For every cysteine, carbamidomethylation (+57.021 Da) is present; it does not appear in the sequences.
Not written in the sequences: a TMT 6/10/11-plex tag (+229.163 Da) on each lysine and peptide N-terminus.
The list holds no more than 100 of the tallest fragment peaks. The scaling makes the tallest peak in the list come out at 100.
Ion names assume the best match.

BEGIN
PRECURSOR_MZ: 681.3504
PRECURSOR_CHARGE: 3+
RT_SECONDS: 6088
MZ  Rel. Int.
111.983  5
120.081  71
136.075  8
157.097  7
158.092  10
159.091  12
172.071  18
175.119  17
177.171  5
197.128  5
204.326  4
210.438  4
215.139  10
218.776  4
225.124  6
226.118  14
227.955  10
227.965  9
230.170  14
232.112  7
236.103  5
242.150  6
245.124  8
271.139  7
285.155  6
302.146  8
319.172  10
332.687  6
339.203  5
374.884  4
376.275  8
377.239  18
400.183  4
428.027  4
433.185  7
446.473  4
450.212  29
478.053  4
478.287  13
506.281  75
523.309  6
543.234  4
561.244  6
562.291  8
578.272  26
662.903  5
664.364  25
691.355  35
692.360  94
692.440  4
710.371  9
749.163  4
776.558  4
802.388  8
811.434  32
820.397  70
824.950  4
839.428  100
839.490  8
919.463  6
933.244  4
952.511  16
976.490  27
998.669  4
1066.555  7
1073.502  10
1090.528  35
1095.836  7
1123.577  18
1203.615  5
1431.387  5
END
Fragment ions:
- 839.428: b4
- 692.360: b3
- 506.281: b2
- 120.081: imm. F
- 820.397: y7
- 691.355: y6
- 1090.528: y10
- 811.434: a4
- 450.212: y4
- 976.490: y9
- 578.272: y5
- 664.364: a3
- 377.239: b1
- 172.071: internal NG
- 1123.577: b7
- 175.119: y1
- 952.511: b5
- 230.170: tag ion
- 478.287: a2
- 159.091: imm. W
- 1073.502: y10-17
- 319.172: y3
- 158.092: y1-17
- 245.124: y2-17
- 802.388: y7-18
- 302.146: y3-17
- 157.097: internal GV
- 271.139: internal NGV
- 433.185: y4-17
- 1066.555: b6
- 919.463: y8
- 242.150: internal LQ
- 285.155: internal ING
- 561.244: y5-17
- 1203.615: y11
- 400.183: internal NGVE
Shortlist:
#1 FEWFINGVELQMGSR (firm, 99%)
Monoisotopic mass: 2041.0294 Da
Matched intensity: 80%
Bonds covered: 13 of 14
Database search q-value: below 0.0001
Protein match: Titin (sls, Q9I7U4)
Order taken from the database: G13-S14

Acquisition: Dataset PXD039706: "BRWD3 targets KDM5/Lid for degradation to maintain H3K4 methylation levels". Organism: Drosophila melanogaster. The sample: material: embryos; time: 18-24 h after egg laying; extract: anti-HA immunoprecipitation; mixed conditions: BRWD3-HA IP and Oregon-R control IP, 3 replicates each. Protease: trypsin. The instrument in this experiment was Orbitrap Fusion; ions were fragmented by HCD.